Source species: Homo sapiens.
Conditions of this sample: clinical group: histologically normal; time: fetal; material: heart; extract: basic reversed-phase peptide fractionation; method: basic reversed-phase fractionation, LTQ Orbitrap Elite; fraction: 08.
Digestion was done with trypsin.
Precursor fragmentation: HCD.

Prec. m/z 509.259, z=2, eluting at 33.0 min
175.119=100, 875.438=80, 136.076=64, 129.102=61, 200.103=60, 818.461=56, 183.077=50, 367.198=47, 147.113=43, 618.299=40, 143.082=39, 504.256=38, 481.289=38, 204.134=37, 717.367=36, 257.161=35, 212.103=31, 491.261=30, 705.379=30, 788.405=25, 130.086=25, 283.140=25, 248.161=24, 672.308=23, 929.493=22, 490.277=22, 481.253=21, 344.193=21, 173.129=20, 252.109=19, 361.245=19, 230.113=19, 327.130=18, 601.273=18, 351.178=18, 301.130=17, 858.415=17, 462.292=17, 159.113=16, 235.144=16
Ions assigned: 147.113 (y(1)+ +K), 204.134 (y(2)+ +G), 367.198 (y(3)+ +Y), 504.256 (y(4)+ +H), 618.299 (y(5)+ +N), 717.367 (y(6)+ +V), 788.405 (y(7)+ +A), 875.438 (y(8)+ +S), 143.082 (b(1)+ +(carb)-V), 230.113 (b(2)+ +S), 129.102 (y(1)-H2O+), 130.086 (y(1)-NH3+), 601.273 (y(5)-NH3+), 858.415 (y(8)-NH3+), 212.103 (b(2)-H2O+), 283.140 (b(3)-H2O+), 252.109 (int(NH)), 301.130 (int(HY)), 351.178 (int(VNH)), 136.076 (immonium Y)
Potential peptides:
#1 (carb)-VSAVNHYGK [0.99]
Modifications: carbamylation on the N-terminus
Chemical formula: C44H68N14O14
Monoisotopic mass: 1016.5039 Da
Share of listed intensity explained: 52%
Bonds covered: 8 of 8
Protein: Titin (TTN, Q8WZ42)
Residues: 21473-21481
Protein's organism: Homo sapiens
Measured neutral mass: 1016.503 Da
Order not shown by the fragments: none